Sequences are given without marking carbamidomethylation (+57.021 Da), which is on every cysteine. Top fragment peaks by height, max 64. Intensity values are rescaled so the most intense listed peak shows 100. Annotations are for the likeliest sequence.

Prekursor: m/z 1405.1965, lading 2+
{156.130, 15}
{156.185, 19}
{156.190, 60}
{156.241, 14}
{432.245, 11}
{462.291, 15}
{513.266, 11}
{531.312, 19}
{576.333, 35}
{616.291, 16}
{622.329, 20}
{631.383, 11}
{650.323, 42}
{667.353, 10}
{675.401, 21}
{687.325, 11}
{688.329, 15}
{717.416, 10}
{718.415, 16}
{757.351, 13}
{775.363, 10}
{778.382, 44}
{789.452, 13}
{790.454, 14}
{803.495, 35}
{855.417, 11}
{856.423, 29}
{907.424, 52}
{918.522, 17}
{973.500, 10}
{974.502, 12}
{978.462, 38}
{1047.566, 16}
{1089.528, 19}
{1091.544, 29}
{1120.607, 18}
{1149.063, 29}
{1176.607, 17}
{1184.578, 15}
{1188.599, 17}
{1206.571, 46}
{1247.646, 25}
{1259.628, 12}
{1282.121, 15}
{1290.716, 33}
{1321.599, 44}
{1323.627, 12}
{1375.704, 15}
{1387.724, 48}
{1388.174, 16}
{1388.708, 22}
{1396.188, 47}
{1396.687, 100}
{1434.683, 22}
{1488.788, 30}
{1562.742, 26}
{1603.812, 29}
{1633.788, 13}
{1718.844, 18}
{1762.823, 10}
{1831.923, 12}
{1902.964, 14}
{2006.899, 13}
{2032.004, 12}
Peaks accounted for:
y4: 462.291
y5: 576.333
y6: 675.401
y7: 803.495
y8: 918.522
y9: 1047.566
y10: 1176.607
y11: 1247.646
y12: 1375.704
y13: 1488.788
y14: 1603.812
y15: 1718.844
y16: 1831.923
y17: 1902.964
y18: 2032.004
y20^2: 1149.063
y21^2: 1184.578
b5: 513.266
b6: 650.323
b7: 778.382
b8: 907.424
b9: 978.462
b10: 1091.544
b11: 1206.571
b12: 1321.599
b13: 1434.683
b14: 1562.742
b15: 1633.788
b16: 1762.823
b18: 2006.899
b24-NH3^2: 1323.627
a6: 622.329
precursor-H2O^2: 1396.188
precursor-NH3^2: 1396.687
Match: ALQEAHQQ[+0.9840]ALDDLQAEEDKVNTLTK (0.99)
Matched intensity: 63% | Bonds covered: 18 of 24 | Observed mass: 2808.378 Da | Residues the ladder does not order: A1-E4, T22-K25

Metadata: Biological source: Homo sapiens. Experimental condition: material: right atrium biopsy; clinical group: mitral valve regurgitation; fraction: 8. Digestion: trypsin. Fragmentation: HCD; instrument: Q Exactive.